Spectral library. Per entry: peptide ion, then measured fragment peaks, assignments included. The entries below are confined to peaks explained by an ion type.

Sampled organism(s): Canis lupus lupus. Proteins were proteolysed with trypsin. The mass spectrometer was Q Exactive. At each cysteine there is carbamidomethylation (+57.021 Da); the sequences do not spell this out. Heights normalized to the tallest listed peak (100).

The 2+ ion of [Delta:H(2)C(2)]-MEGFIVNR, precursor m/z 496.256
72.081 36 imm V
84.045 8 imm E-H2O
86.097 100 imm L/I
102.055 7 imm E
104.053 27 imm M
120.081 33 imm F
130.068 46 a1
158.063 14 b1
175.118 27 y1
259.110 19 a2
287.105 16 b2
344.125 9 b3
388.228 11 y3
501.313 18 y4
648.378 7 y5
705.402 56 y6
834.443 10 y7
Estimated confidence: fairly high

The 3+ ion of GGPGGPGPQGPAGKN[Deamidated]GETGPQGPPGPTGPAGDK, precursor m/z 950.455
212.102 11 b3
226.117 14 internal PQ
269.123 11 b4
283.139 10 internal GPQ
319.160 14 y3
326.145 32 b5
380.191 13 internal PGPQ
423.198 11 b6
462.208 19 b7-H2O
480.215 14 b7
487.251 16 y5
497.252 47 y11²⁺
544.271 21 y6
638.318 32 y14²⁺
666.829 21 y15²⁺
687.321 11 b9-H2O
705.329 16 b9
742.373 23 y8
744.340 10 b10-H2O
762.352 11 b10
799.392 20 y9
810.383 8 y18²⁺
896.445 55 y10
900.417 11 b21²⁺
912.439 42 b12-H2O
928.935 8 b22²⁺
930.434 11 b12
944.456 11 parent-H2O³⁺
944.783 27 parent-NH3³⁺
960.448 15 y21²⁺
993.497 100 y11
1044.501 18 y23²⁺
1050.519 92 y12
1073.008 24 y24²⁺
1115.549 9 b14
1116.555 9 b14 isotope
1161.559 9 y13-NH3
1185.572 25 y26²⁺
1214.081 9 y27²⁺
1230.590 12 b15
1262.610 32 y28²⁺
1275.627 20 y14
1319.630 14 y30²⁺
1332.653 21 y15
1416.660 10 b17
1433.709 11 y16
1517.689 10 b18
1574.713 13 b19
1619.764 18 y18
1734.790 15 y19
1856.858 9 b22
Estimated confidence: high

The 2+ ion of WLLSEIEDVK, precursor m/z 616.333
86.097 66 imm L/I
88.040 4 imm D
102.055 8 imm E
129.102 17 y1-H2O
130.086 9 y1-NH3
147.112 18 y1
159.091 47 imm W
199.179 5 internal LL-CO
201.122 10 internal LS
217.081 5 internal SE
227.174 4 internal LL
246.180 18 y2
272.175 100 a2
300.170 41 b2
312.154 6 internal LSE-H2O
330.165 9 internal LSE
358.161 5 internal IED
361.206 13 y3
443.249 5 internal LLSE
490.251 11 y4
603.331 12 y5
732.375 7 y6
819.408 44 y7
914.476 4 y8-H2O
932.490 77 y8
1045.573 20 y9
Estimated confidence: high